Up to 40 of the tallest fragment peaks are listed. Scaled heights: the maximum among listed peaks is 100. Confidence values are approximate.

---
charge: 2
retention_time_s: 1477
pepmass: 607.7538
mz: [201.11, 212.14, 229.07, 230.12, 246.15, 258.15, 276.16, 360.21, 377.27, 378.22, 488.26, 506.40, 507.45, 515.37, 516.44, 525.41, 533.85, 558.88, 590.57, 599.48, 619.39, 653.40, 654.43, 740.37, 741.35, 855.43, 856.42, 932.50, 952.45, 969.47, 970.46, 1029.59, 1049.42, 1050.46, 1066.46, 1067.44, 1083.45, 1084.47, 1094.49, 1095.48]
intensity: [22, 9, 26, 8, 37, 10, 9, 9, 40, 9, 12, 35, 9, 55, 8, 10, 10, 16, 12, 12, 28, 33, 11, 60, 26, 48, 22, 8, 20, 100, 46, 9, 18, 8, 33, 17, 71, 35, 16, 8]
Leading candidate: MNNDSFETEK (confidence 99%)
Error: +0.8 ppm
Matched intensity: 73%
Backbone bonds with an ion: 8 of 9
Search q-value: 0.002
Residues the ladder does not order: E9-K10
Matched peaks: {"229.07": "b2-NH3", "246.15": "b2", "258.15": "y2-H2O", "276.16": "y2", "360.21": "b3", "377.27": "y3", "378.22": "y3 isotope", "488.26": "y4-H2O", "506.40": "y4", "507.45": "y4 isotope", "653.40": "y5", "654.43": "y5 isotope", "740.37": "y6", "741.35": "y6 isotope", "855.43": "y7", "856.42": "y7 isotope", "952.45": "y8-NH3", "969.47": "y8", "970.46": "y8 isotope", "1066.46": "y9-NH3", "1067.44": "y9-NH3 isotope", "1083.45": "y9", "1084.47": "y9 isotope"}

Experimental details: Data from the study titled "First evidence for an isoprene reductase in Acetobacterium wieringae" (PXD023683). Experimental condition: organism: enrichment culture (Acetobacterium wieringae and Comamonas sp.); material: cells; medium: H2/bicarbonate minimal medium; treatment: isoprene; time: 10 days. Enzyme used for proteolysis: trypsin. Acquired on Orbitrap Fusion Lumos with HCD. Expect fragment mass errors of up to 0.5 m/z.